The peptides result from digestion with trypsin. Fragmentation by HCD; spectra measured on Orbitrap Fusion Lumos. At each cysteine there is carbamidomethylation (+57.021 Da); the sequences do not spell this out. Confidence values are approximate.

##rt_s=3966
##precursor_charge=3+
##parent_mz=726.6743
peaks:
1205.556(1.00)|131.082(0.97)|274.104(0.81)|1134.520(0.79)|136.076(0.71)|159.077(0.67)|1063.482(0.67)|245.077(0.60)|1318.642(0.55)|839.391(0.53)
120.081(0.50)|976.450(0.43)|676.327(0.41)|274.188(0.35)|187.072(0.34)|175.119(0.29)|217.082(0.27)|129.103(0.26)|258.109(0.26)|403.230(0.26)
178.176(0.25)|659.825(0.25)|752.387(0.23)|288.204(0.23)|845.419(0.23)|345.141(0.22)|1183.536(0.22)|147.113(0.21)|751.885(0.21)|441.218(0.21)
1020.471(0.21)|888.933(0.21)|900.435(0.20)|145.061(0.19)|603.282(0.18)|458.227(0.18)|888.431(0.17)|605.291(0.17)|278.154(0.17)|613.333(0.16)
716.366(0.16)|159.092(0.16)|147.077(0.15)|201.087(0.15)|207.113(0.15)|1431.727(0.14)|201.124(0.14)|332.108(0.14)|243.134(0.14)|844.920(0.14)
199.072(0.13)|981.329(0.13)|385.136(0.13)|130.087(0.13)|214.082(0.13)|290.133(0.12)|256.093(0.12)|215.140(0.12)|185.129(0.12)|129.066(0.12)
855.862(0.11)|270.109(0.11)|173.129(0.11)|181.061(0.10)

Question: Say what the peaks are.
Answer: y11+ 1205.556, a2+ 131.082, b3+ 274.104, y10+ 1134.520, imm(Y) 136.076, b2+ 159.077, y9+ 1063.482, DE internal 245.077, y12+ 1318.642, y7+ 839.391, y8+ 976.450, y6+ 676.327, y2+ 274.188, AD internal 187.072, y1+ 175.119, ES internal 217.082, GQ(+0.98)A internal 258.109, y3+ 403.230, y12++ 659.825, y14++ M+1 752.387, y16++ M+1 845.419, SGQ(+0.98)A internal 345.141, y14++ 751.885, y17++ M+1 888.933, SG internal 145.061, y11++ 603.282, y17++ 888.431, y5+ 605.291, y13++ 716.366, Q(+0.98)A internal 201.087, y13+ 1431.727, DES internal 332.108, y16++ 844.920, ES-H2O internal 199.072, b4-H2O+ 385.136, b3-H2O+ 256.093, AL internal 185.129

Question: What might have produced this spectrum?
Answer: SADESGQ(+0.98)ALLAASHYASDEVR
Confidence: 0.95
Other possibilities: none close

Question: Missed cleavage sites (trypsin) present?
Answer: No.